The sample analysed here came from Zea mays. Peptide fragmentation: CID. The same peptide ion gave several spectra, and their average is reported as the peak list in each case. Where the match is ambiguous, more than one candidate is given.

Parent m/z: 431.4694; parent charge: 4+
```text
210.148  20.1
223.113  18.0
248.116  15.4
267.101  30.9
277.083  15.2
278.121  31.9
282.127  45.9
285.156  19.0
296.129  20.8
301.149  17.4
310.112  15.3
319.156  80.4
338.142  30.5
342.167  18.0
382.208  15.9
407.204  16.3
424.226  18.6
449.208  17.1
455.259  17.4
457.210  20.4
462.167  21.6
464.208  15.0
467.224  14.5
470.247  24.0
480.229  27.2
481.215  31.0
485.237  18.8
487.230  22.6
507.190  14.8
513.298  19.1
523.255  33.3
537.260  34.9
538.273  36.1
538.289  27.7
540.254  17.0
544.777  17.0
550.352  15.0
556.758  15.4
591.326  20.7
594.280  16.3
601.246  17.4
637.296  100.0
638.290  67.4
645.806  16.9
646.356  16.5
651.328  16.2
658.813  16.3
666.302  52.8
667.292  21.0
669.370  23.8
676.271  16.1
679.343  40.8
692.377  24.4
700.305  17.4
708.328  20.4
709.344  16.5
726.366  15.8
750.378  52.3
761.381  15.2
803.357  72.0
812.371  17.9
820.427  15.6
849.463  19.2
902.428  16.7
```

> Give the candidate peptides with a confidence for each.
AASHGGLNLVHEAFN[+0.9840]GK (99%)

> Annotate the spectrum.
278.121	internal ASH-H2O
285.156	internal GLN
296.129	internal ASH
301.149	y3-H2O
319.156	y3
338.142	internal HEA
342.167	internal GGLN
481.215	b6
537.260	y5
556.758	y10-NH3(2+)
594.280	b7
666.302	y6
708.328	b8
803.357	y7
902.428	y8